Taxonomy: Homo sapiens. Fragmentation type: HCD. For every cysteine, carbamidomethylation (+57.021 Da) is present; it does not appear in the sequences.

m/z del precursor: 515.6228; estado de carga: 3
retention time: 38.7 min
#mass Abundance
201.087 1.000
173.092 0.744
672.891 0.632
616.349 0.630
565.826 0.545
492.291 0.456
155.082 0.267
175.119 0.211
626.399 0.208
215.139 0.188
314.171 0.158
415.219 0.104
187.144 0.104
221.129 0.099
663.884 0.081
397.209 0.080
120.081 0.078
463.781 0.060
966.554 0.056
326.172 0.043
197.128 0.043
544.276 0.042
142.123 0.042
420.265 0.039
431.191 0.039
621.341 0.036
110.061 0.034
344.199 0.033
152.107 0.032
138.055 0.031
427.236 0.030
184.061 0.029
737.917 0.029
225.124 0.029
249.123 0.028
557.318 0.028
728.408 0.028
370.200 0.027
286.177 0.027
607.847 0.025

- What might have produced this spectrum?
  1) AELTFGSGRPQLLR	secure

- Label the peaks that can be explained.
  201.087 [b2], 173.092 [a2], 672.891 [y12^2+], 616.349 [y11^2+], 565.826 [y10^2+], 492.291 [y9^2+], 175.119 [y1], 626.399 [y5], 215.139 [int(LT)], 314.171 [b3], 415.219 [b4], 187.144 [int(LT-CO)], 221.129 [int(TF-CO)], 663.884 [y12-H2O^2+], 397.209 [b4-H2O], 120.081 [Imm-F], 463.781 [y8^2+], 966.554 [y9-NH3], 197.128 [int(LT-H2O)], 544.276 [b5-H2O], 420.265 [y7^2+], 249.123 [int(TF)], 557.318 [y10-NH3^2+], 728.408 [y13-H2O^2+], 286.177 [a3]